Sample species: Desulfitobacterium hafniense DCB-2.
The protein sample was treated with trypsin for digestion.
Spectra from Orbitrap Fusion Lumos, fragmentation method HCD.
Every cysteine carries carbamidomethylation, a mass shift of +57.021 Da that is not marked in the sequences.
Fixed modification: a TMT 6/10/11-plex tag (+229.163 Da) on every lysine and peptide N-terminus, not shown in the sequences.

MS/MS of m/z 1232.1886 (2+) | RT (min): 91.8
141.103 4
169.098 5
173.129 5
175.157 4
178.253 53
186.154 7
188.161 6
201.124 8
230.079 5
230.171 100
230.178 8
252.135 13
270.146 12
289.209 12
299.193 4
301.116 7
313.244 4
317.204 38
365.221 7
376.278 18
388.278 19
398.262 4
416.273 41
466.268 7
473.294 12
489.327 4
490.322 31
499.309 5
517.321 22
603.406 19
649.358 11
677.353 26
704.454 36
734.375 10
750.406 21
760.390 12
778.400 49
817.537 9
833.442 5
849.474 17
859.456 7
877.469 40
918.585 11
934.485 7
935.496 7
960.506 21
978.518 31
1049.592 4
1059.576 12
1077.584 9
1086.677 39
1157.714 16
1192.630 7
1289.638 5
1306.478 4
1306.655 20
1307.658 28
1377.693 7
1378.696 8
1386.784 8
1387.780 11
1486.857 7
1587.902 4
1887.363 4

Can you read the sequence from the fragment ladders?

For the precursor at m/z 1232.1886 in charge state 2+, the neutral mass is 2462.363 Da.

In the y series, reading runs from the C-terminus and begins at water plus a proton (19.018):
y1 376.278: +357.260 = K(+229.16)
y2 490.322: +114.044 = N
y3 603.406: +113.084 = L/I
y4 704.454: +101.048 = T
y5 817.537: +113.083 = L/I
y6 918.585: +101.048 = T
y8 1086.677: +168.092 = a gap that may be A + P (this step gives no order)
y9 1157.714: +71.037 = A
y11 1386.784: +229.070 = a gap that may be D + N (this step gives no order)
Last y ion to whole peptide (MH+): 1076.59 = a gap, left open

From a start of one proton (1.007), the b ions read from the N-terminal end:
b1 317.204: +316.197 = S with the terminal +229.16
b2 416.273: +99.069 = V
b3 517.321: +101.048 = T
b4 677.353: +160.032 = C(+57.02)
b5 778.400: +101.047 = T
b6 877.469: +99.069 = V
b7 978.518: +101.049 = T
b8 1077.584: +99.066 = V
b10 1306.655: +229.071 = a gap that may be D + N (this step gives no order)
b11 1377.693: +71.038 = A

From these steps alone: SVTCTVTV<gap 229.071>A<gap 168.092>TLTLNK. L = Leu or Ile.

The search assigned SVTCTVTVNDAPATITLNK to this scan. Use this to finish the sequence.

229.071: ND, 229.070 by calculation
168.092: PA, 168.090 by calculation
Calculated mass 2462.346 Da; observed 2462.363 Da.

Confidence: 0.99
Marked peaks:
230.17: intact tag
778.40: b5
416.27: b2
877.47: b6
1086.68: y8
317.20: b1
704.45: y4
490.32: y2
978.52: b7
1307.66: b10 isotope
677.35: b4
517.32: b3
750.41: a5
960.51: b7-H2O
1306.66: b10
603.41: y3
388.28: a2
376.28: y1
849.47: a6
1157.71: y9
252.14: int. PAT-H2O
289.21: a1
1059.58: b8-H2O
760.39: b5-H2O
270.15: int. PAT
473.29: y2-NH3
649.36: a4
1387.78: y11 isotope
918.59: y6
817.54: y5
1077.58: b8
1386.78: y11
201.12: int. VT
1378.70: b11 isotope
859.46: b6-H2O
1377.69: b11
301.12: int. NDA
499.31: b3-H2O
169.10: int. AP
230.08: int. ND
173.13: int. VT-CO
1289.64: b10-NH3
489.33: a3
1049.59: a8
141.10: int. AP-CO
398.26: b2-H2O